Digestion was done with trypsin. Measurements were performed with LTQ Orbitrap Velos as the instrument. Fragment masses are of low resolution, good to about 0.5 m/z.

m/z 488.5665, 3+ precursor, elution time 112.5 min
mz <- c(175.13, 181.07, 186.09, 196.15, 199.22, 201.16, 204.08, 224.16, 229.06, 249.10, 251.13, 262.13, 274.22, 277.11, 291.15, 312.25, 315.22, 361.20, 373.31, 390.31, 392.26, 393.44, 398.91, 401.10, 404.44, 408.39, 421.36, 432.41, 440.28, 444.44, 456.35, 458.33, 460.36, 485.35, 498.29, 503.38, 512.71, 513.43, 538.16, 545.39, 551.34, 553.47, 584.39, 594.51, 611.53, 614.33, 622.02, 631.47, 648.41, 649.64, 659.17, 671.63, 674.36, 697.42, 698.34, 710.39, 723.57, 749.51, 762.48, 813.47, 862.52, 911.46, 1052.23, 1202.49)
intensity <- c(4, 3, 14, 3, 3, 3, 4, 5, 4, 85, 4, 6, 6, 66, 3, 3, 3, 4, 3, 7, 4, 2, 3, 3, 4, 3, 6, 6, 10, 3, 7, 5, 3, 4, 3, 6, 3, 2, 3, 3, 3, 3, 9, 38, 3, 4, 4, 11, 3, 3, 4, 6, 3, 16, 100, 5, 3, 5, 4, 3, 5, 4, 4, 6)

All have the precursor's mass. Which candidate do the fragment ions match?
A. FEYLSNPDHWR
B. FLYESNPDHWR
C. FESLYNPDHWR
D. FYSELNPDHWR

(A)
Totals of matched b and y ions: 13 for A, 9 for B, 8 for C and 6 for D.

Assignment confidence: 0.99
Ions assigned:
175.13 → y1
249.10 → a2
277.11 → b2
361.20 → y2
440.28 → b3
456.35 → y7²⁺
498.29 → y3
553.47 → b4
594.51 → y9²⁺
710.39 → y5
911.46 → y7